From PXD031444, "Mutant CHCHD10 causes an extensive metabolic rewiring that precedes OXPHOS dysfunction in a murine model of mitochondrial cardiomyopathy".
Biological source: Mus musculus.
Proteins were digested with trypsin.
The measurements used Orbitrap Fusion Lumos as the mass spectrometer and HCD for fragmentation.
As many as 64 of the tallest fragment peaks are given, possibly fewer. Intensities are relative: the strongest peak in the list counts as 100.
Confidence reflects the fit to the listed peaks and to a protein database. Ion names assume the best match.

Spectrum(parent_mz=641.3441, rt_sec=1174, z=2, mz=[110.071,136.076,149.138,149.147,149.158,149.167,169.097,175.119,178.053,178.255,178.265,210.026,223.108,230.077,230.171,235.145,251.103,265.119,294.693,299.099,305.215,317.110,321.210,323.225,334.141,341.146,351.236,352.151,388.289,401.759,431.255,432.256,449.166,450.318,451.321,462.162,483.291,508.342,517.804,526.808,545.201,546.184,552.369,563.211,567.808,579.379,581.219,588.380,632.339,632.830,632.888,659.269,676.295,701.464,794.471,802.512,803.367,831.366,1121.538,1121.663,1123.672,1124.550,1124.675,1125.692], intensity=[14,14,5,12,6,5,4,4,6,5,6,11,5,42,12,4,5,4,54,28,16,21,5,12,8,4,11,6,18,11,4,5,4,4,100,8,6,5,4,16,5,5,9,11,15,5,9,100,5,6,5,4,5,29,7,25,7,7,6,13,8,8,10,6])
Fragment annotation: 451.321 = y1, 588.380 = y2, 701.464 = y3, 802.512 = y4, 401.759 = y4^2, 483.291 = y5^2, 526.808 = y6^2, 230.077 = b2, 317.110 = b3, 581.219 = b5, 831.366 = b7, 517.804 = y6-H2O^2, 299.099 = b3-H2O, 462.162 = b4-H2O, 563.211 = b5-H2O, 676.295 = b6-H2O, 803.367 = a7, 632.339 = parent-H2O^2, 632.830 = parent-NH3^2, 223.108 = int. SY-CO, 251.103 = int. SY, 265.119 = int. YT, 334.141 = int. SYT-H2O, 352.151 = int. SYT, 110.071 = Imm-H, 136.076 = Imm-Y, 305.215 = tag ion
Leading candidate: NDSYTLHK[TMTpro]
Probability correct: 99%
Molecular formula: C50[13C]7H89N13[15N]2O18 | Calculated monoisotopic mass: 1280.6686 Da | Intensity explained: 62% | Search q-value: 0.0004 | Protein match: 26S proteasome regulatory subunit 8 (Psmc5, P62196) | Position in protein: 118-125 | Measured neutral mass: 1280.674 Da | Residues the ladder does not order: N1-D2